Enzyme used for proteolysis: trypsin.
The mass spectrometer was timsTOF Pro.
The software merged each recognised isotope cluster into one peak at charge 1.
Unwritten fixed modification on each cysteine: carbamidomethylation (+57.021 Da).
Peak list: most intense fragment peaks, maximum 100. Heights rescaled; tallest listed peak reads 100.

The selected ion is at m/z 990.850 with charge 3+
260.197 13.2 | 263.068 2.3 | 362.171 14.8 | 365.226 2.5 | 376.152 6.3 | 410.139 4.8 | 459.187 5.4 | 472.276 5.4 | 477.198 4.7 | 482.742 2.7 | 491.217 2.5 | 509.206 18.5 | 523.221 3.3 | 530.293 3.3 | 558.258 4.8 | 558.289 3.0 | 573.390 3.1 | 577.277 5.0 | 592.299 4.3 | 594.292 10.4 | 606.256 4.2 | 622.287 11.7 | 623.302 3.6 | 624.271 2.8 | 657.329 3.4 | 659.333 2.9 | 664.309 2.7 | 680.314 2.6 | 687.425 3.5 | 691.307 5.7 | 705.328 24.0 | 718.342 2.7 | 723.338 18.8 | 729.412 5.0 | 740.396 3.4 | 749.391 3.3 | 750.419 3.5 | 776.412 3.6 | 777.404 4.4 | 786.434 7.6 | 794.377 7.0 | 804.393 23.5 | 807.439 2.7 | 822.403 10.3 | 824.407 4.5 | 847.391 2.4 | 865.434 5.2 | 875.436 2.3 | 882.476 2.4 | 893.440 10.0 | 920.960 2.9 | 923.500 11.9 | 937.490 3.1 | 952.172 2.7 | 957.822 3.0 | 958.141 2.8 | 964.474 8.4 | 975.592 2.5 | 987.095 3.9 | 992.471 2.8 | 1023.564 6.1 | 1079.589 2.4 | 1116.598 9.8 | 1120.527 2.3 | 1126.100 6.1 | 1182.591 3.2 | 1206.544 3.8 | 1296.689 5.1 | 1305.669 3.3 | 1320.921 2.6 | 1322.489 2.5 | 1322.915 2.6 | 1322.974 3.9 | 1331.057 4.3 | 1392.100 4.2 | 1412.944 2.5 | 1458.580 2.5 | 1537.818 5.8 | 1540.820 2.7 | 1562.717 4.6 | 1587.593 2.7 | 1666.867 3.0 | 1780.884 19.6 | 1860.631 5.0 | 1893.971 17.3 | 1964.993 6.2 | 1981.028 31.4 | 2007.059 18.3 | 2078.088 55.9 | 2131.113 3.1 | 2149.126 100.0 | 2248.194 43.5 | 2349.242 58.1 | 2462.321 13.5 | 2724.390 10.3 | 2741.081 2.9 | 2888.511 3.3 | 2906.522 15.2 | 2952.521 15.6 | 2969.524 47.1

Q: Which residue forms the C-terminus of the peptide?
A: Lysine, symbol K.

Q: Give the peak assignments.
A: {"260.197": "y2 +IK", "472.276": "y4 +PD", "729.412": "y7 +GLS", "786.434": "y8 +G", "923.500": "y9 +H", "1182.591": "y11 +CV", "1780.884": "y16", "1893.971": "y17 +I", "2007.059": "y18 +L", "2078.088": "y19 +A", "2149.126": "y20 +A", "2248.194": "y21 +V", "2349.242": "y22 +T", "2462.321": "y23 +L", "2724.390": "y25 +DM(ox)", "957.822": "y26^3+ +F", "362.171": "b3 +VFD", "509.206": "b4 +M(ox)", "622.287": "b5 +L", "723.338": "b6 +T", "822.403": "b7 +V", "893.440": "b8 +A", "964.474": "b9 +A", "1305.669": "b12 +LID", "2131.113": "y20-18", "558.289": "b5-64", "659.333": "b6-64", "705.328": "b6-18", "804.393": "b7-18", "875.436": "b8-18", "594.292": "a5", "263.068": "int. DM(ox)", "376.152": "int. DM(ox)L", "410.139": "int. FDM(ox)", "477.198": "int. DM(ox)LT", "523.221": "int. FDM(ox)L"}

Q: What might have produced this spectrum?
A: VFDM(ox)LTVAALIDEQILCVHGGLSPDIK
Confidence in the match: very strong, 99%